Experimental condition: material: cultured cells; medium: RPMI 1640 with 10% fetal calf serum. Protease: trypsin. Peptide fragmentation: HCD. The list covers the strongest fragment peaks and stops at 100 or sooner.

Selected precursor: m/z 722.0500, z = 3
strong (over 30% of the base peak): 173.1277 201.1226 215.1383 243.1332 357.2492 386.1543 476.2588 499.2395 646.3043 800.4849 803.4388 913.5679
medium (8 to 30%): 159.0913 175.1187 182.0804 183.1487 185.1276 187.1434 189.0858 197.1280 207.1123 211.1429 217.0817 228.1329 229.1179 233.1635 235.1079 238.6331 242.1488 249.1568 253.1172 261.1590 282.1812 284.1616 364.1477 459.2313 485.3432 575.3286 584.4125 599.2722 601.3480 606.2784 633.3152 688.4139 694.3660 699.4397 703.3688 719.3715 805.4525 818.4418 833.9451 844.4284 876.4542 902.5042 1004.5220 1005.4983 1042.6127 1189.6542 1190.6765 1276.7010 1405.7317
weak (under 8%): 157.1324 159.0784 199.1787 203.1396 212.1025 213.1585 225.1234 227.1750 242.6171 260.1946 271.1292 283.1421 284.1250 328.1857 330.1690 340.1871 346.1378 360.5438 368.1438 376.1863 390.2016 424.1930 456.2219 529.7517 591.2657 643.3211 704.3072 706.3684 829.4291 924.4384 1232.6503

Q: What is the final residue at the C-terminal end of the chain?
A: Lysine, symbol K.

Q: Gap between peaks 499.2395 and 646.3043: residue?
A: A residue mass of 147.0684, that of phenylalanine (F), matches the observed gap of 147.0648.

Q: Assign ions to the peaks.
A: 260.1946 (y2 +LK); 357.2492 (y3 +P); 485.3432 (y4 +K); 584.4125 (y5 +V); 699.4397 (y6 +D); 800.4849 (y7 +T); 913.5679 (y8 +I); 1042.6127 (y9 +E); 1276.7010 (y11 +SF); 1405.7317 (y12 +E); 703.3688 (y12++); 271.1292 (b2 +(ac)-LD); 386.1543 (b3 +D); 499.2395 (b4 +L); 646.3043 (b5 +F); 694.3660 (y12-H2O++); 253.1172 (b2-H2O); 368.1438 (b3-H2O); 243.1332 (a2); 346.1378 (internal-ESF-H2O); 364.1477 (internal-ESF); 376.1863 (internal-DLF); 390.2016 (internal-FLE)

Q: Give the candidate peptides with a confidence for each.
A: (ac)-LDDLFLESFEITDVKPLK
Confidence: confident, 99%
Likely interfering peptide: LAPILC(cam)DGTATFVDLVPGFR (3+), giving 175.1187 (y1); 185.1276 (b2); 282.1812 (b3); 476.2588 (y4); 575.3286 (y5); 688.4139 (y6); 803.4388 (y7); 902.5042 (y8)